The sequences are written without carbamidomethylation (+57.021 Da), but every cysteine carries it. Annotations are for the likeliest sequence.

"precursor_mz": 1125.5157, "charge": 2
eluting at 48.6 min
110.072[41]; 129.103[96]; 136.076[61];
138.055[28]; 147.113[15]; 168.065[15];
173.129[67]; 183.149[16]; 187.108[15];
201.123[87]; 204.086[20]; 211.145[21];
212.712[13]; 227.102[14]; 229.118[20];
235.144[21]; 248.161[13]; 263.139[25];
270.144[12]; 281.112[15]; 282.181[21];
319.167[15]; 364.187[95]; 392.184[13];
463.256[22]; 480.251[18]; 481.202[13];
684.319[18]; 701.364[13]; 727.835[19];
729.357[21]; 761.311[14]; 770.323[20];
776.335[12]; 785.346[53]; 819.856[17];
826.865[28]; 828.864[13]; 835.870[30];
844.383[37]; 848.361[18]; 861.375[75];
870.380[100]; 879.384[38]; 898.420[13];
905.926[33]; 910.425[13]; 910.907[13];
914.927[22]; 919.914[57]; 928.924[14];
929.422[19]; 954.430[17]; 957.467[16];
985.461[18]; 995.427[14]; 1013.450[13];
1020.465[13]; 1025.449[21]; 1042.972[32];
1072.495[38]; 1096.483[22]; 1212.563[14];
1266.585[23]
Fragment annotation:
281.112	y_2
1020.465	y_9
1025.449	y_18 2+
201.123	b_2
364.187	b_3
463.256	b_4
729.357	b_6
844.383	b_7
957.467	b_8
1072.495	b_9
684.319	b_12 2+
727.835	b_13 2+
785.346	b_14 2+
835.870	b_15 2+
879.384	b_16 2+
928.924	b_17 2+
985.461	b_18 2+
1042.972	b_19 2+
1212.563	b_11-H2O
776.335	b_14-H2O 2+
826.865	b_15-H2O 2+
870.380	b_16-H2O 2+
919.914	b_17-H2O 2+
173.129	a_2
701.364	a_6
187.108	int(SV)
229.118	int(VE)
235.144	int(VY-CO)
263.139	int(VY)
392.184	int(YVE)
481.202	int(VEHD)
110.072	imm(H)
136.076	imm(Y)
929.422	b_17 2+ M+1
Potential peptides:
#1 TVYVEHDIDGTHSDTSVLDF [confident, 99%]
PTMs: none; Precursor mass error: +2.0 ppm; Matched intensity: 63%; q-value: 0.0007; Taxon: Saccharomyces cerevisiae; Precursor neutral mass: 2249.017 Da

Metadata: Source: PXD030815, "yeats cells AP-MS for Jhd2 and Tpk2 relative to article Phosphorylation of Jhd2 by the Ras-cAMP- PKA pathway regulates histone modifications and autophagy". The sample analysed here came from Saccharomyces cerevisiae. Experimental condition: material: affinity-purified protein complexes from cell lysate; medium: YPD rich medium; time: grown to OD600 1.0; extract: anti-FLAG or IgG bead affinity purification, on-bead trypsin digest. Protease: trypsin. Instrument: Q Exactive HF; fragmentation: HCD.